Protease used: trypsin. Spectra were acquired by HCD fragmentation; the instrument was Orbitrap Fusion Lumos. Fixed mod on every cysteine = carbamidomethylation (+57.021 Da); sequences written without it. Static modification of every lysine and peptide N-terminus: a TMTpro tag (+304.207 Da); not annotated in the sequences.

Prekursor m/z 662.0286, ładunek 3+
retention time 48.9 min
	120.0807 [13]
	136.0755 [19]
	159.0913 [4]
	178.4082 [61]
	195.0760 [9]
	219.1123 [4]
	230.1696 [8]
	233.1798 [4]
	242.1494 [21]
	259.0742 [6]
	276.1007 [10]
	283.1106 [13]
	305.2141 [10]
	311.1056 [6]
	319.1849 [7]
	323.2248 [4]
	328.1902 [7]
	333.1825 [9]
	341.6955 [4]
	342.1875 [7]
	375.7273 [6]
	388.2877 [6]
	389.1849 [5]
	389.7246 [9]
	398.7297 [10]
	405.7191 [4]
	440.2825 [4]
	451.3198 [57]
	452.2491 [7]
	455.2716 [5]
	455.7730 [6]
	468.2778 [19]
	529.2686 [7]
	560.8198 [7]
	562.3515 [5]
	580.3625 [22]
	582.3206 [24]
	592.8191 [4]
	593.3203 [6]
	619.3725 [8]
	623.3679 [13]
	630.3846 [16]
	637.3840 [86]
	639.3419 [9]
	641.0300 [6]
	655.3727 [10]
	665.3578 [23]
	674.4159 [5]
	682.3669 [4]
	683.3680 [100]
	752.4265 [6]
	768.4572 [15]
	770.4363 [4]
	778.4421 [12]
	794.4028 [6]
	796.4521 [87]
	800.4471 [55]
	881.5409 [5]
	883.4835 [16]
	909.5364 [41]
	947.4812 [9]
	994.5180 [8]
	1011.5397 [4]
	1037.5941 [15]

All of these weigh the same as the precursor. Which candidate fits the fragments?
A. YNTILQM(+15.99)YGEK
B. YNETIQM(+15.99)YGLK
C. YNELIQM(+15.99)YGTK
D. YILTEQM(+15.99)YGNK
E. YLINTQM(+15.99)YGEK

Answer: A, YNTILQM(+15.99)YGEK.

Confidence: 0.99
Explained peaks:
451.3198	y1 +K
580.3625	y2 +E
637.3840	y3 +G
800.4471	y4 +Y
947.4812	y5 +M(+15.99)
468.2778	b1 +Y
582.3206	b2 +N
683.3680	b3 +T
796.4521	b4 +I
909.5364	b5 +L
1037.5941	b6 +Q
562.3515	y2-H2O
619.3725	y3-H2O
883.4835	y5-CH4SO
1011.5397	y6-CH4SO
529.2686	y6-H2O++
665.3578	b3-H2O
778.4421	b4-H2O
440.2825	a1
655.3727	a3
768.4572	a4
881.5409	a5
242.1494	int LQ
276.1007	int QM(+15.99)
283.1106	int M(+15.99)Y-CO
311.1056	int M(+15.99)Y
389.1849	int LQM(+15.99)
136.0755	immonium Y
305.2141	tag ion